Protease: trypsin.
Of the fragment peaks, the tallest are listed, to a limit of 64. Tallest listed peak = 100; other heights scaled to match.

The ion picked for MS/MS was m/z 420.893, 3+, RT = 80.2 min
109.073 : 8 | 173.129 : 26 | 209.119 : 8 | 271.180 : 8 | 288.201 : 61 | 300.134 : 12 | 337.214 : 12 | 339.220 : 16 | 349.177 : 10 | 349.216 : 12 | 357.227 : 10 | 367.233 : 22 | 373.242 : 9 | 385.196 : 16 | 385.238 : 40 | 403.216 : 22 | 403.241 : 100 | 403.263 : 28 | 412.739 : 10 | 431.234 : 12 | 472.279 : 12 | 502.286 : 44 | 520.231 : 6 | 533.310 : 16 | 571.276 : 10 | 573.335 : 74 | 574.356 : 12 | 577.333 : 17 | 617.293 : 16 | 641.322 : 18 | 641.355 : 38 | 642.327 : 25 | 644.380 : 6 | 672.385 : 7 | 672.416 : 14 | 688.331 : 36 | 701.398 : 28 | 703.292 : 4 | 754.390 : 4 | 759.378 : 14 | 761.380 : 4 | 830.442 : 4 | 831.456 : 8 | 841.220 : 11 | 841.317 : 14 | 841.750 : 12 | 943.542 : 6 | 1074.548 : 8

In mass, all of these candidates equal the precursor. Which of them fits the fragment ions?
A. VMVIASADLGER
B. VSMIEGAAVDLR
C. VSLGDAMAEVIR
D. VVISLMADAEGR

B, which is VSMIEGAAVDLR. Matched ions (b and y): 1 for A, 10 for B, 2 for C and 0 for D.

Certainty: confident
Fragment matches: a4 (403.241), y5 (573.335), y2 (288.201), b7 (688.331), y7 (701.398), b6 (617.293), b8 (759.378), b3-H2O (300.134), b4 (431.234), y2-NH3 (271.180), y10 (1074.548), y6 (644.380), y8 (830.442)